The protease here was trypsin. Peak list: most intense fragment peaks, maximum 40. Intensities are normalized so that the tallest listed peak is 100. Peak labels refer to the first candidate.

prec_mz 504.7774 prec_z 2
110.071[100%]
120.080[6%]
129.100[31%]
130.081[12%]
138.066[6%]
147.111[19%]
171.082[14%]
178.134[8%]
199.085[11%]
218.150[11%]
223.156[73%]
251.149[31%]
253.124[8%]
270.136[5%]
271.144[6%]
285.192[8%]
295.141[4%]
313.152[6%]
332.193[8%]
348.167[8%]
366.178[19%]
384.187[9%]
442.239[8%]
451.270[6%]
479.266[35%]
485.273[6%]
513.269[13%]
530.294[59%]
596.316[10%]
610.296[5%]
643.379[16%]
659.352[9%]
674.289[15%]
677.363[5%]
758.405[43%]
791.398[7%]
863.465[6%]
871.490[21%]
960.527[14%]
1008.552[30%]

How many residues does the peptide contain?
The peptide is 9 residues long.

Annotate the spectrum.
* 147.111 = y1 +K
* 218.150 = y2 +A
* 332.193 = y3 +N
* 530.294 = y5 +PT
* 643.379 = y6 +I
* 758.405 = y7 +D
* 871.490 = y8 +I
* 251.149 = b2 +HI
* 366.178 = b3 +D
* 479.266 = b4 +I
* 677.363 = b6 +PT
* 791.398 = b7 +N
* 513.269 = y5-NH3
* 348.167 = b3-H2O
* 659.352 = b6-H2O
* 223.156 = a2
* 451.270 = a4
* 1008.552 = p
* 295.141 = internal PTN-H2O
* 313.152 = internal PTN
* 384.187 = internal PTNA
* 110.071 = Imm-H

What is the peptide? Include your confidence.
HIDIPTNAK, probability 99%

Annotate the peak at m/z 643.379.
Peak at m/z 643.379, assigned y6: the last 6 residues (IPTNAK), charge 1+.

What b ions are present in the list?
b2, b3, b4, b6 and b7.

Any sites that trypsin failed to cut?
Missed cleavages: none.

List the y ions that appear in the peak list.
y1, y2, y3, y5, y6, y7 and y8.